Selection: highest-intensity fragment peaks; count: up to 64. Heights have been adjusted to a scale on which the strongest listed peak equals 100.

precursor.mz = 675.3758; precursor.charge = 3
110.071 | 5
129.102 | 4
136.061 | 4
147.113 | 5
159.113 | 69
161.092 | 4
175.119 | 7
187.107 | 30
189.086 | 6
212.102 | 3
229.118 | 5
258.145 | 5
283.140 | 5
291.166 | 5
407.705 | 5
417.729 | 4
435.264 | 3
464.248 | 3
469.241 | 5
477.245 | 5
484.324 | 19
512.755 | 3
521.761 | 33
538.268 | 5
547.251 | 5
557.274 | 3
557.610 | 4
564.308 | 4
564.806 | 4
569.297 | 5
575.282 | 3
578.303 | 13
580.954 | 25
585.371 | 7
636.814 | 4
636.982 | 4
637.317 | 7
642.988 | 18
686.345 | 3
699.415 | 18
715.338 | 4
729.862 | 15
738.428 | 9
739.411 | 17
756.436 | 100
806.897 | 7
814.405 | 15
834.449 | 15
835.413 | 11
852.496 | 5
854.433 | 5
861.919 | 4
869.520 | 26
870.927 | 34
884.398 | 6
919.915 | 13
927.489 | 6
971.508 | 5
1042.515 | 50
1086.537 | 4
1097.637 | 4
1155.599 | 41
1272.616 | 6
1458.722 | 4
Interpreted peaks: a2 (161.092); y1 (175.119); b2 (189.086); LD internal (229.118); b8²⁺ (407.705); y8²⁺ (435.264); b9²⁺ (464.248); y4 (484.324); b10-H2O²⁺ (512.755); b10²⁺ (521.761); b5 (547.251); b11-H2O²⁺ (569.297); b11²⁺ (578.303); y5 (585.371); y6 (699.415); b7 (715.338); y7-H2O (738.428); y7-NH3 (739.411); y7 (756.436); b8 (814.405); y8-NH3 (852.496); y8 (869.520); b9 (927.489); b10 (1042.515); y10 (1097.637); b11 (1155.599)
Potential peptides:
1. TSDSRPAVLDLIGNTPLVR [99%]
Formula: C87H150N26O29 | Calculated mass: 2023.1062 Da | Matched intensity: 53% | Bonds covered: 12 of 18 | Organism: Pseudomonas aeruginosa | Observed mass: 2023.106 Da

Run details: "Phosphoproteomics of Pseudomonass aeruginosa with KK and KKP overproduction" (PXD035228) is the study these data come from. The sample under study is from Pseudomonas aeruginosa PAO1. Experimental condition: strain: PAO1; genotype: overexpression of pfkA-pfkB-pfpC (KKP) from pHERD20T; treatment: L-arabinose induction; medium: LB with ampicillin. The sample was digested using trypsin. Precursors were fragmented using HCD; instrument: Q Exactive HF.